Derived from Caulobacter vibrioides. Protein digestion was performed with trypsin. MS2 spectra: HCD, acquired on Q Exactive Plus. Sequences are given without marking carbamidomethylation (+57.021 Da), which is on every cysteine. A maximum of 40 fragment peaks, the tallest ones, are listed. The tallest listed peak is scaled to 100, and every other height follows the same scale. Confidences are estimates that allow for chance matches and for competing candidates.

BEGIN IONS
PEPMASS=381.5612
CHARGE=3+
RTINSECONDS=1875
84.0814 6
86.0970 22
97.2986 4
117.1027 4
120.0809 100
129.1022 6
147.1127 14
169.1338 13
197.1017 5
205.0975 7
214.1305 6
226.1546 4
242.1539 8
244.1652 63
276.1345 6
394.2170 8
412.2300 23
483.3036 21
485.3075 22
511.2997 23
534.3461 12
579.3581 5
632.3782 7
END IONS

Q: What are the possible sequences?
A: GRPTVFGALPK
Confidence: 0.99

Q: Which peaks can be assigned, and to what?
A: {"y1": 147.1127, "y2": 244.1652, "y5": 485.3075, "y6": 632.3782, "b2": 214.1305, "b4": 412.2300, "b5": 511.2997, "y1-18": 129.1022, "y2-18": 226.1546, "b2-17": 197.1017, "b4-18": 394.2170, "a5": 483.3036, "int. FG": 205.0975, "int. FGA": 276.1345, "imm. K-17": 84.0814, "imm. L/I": 86.0970, "imm. F": 120.0809}

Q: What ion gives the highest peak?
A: m/z 120.0809: imm. F, the immonium ion of phenylalanine.

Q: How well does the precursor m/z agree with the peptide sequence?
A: m/z calculated: 381.5609. Resulting error: +0.9 ppm.

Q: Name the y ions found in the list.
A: y1, y2, y5 and y6.

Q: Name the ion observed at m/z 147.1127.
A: The peak at m/z 147.1127 is the ion y1, which here means the last residue (K), charge 1+.